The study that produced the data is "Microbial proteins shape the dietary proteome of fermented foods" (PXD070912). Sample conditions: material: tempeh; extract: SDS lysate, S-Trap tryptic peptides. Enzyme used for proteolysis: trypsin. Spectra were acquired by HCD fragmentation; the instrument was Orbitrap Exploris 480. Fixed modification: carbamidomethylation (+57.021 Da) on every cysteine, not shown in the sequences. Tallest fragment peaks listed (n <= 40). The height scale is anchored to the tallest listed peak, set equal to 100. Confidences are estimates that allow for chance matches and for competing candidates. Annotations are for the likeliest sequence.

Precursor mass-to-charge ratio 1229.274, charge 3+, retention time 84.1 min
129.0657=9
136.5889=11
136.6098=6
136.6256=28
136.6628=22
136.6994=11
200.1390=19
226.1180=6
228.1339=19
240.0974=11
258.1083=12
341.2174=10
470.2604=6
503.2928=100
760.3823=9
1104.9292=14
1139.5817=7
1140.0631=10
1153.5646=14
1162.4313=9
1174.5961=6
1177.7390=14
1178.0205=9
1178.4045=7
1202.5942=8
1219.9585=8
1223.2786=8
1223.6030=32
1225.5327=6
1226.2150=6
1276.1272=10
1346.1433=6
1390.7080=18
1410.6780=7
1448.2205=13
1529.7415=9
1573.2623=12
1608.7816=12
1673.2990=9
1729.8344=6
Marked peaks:
mz,ion
200.1390,a2
228.1339,b2
341.2174,b3
470.2604,b4
1153.5646,y29 3+
1202.5942,y20 2+
1223.2786,precursor-H2O 3+
1223.6030,precursor-NH3 3+
1276.1272,y21 2+
1390.7080,y23 2+
1448.2205,y24 2+
1529.7415,y25 2+
1573.2623,y26 2+
1608.7816,y27 2+
1673.2990,y28 2+
1729.8344,y29 2+
Leading candidate: NILEASYDTKFEEINKVLFSREEGQQQGEQR (fairly high, 90%)
Elemental formula: C159H249N45O56; Explained intensity: 38%; Bond coverage: 9 of 30; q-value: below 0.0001; Order taken from the database: N1-I2, T9-K10, E12-R31